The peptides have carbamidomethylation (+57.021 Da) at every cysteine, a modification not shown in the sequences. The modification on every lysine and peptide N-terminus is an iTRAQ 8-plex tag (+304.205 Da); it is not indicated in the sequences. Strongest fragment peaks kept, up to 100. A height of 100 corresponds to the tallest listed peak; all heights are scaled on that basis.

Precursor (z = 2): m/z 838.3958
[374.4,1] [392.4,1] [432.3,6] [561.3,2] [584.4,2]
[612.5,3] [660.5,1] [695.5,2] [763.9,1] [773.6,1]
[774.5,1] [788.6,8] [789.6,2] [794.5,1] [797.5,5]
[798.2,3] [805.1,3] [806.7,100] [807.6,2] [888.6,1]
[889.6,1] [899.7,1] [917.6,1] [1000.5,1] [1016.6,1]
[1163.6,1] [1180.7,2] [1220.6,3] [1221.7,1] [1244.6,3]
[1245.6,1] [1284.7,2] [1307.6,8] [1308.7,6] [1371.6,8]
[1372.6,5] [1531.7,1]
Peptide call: SGYM[Oxidation]EGAVEAGER (fairly confident, 90%)
Formula: C62[13C]7H110N19[15N]O26S | Monoisotopic mass: 1674.7826 Da | Precursor error: -3.3 ppm
Fragment assignments:
- y4, 432.3
- y5, 561.3
- y8, 788.6
- b3, 612.5
- b7, 1016.6
- b9, 1244.6
- y8+i, 789.6
- b9+i, 1245.6

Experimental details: Sample origin: Rattus rattus. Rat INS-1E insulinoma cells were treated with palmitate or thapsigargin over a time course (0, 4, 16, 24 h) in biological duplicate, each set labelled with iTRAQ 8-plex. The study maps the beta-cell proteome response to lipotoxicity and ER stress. Sample conditions: material: INS-1E insulinoma cells; strain: INS-1E. Proteolytic enzyme: trypsin. MS/MS on LTQ Orbitrap Velos, fragmentation by CID. The fragment scans are low resolution (about ±0.5 m/z).